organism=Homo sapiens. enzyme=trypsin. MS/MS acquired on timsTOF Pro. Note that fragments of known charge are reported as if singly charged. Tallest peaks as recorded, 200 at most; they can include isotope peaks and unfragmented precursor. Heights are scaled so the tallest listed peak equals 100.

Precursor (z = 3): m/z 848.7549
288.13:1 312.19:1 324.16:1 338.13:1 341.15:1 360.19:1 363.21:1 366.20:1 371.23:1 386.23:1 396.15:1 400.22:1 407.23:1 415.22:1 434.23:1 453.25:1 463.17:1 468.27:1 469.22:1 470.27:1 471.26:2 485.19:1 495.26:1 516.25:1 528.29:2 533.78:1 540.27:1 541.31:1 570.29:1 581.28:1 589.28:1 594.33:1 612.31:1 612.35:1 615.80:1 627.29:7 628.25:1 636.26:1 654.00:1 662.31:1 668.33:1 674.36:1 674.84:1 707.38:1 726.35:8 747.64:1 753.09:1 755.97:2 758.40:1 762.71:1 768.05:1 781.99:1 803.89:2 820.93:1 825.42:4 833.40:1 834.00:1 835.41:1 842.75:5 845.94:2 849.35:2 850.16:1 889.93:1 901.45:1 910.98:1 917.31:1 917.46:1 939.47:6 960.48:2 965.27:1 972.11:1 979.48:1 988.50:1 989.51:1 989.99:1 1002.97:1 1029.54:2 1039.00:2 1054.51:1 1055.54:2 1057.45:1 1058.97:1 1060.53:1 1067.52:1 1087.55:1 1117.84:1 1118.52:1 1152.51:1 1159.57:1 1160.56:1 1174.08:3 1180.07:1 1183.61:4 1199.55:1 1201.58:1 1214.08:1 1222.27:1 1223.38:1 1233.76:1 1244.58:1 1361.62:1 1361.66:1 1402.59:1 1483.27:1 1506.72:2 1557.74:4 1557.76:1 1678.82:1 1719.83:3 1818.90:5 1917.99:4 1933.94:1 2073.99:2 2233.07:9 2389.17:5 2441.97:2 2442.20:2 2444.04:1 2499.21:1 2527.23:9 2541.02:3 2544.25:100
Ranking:
- TPLSAAAHTHPVYC(+57.02)VNVVGTQNAH	probable, 90%
Mods: carbamidomethylation on C14 | Chemical formula: C110H170N34O34S | Share of listed intensity explained: 63% | Backbone bonds with an ion: 14 of 23 | Neutral mass: 2543.243 Da | Termini: one end was not made by the enzyme
Peak annotations: y3 at 341.15; y4 at 469.22; y6 at 627.29; y7 at 726.35; y8 at 825.42; y9 at 939.47; y12 at 1361.62; y14 at 1557.74; y21 at 2233.07; b3 at 312.19; b5 at 470.27; b6 at 541.31; b12 at 1183.61; b14 at 1506.72; b16 at 1719.83; b17 at 1818.90; b18 at 1917.99; b22++ at 1159.57; b23 at 2389.17; y16-NH3++ at 889.93; b7-H2O at 594.33; b8-H2O++ at 366.20; b11-H2O++ at 533.78; b17-NH3++ at 901.45; b19-NH3++ at 979.48; precursor-H2O+++ at 842.75; precursor at 2544.25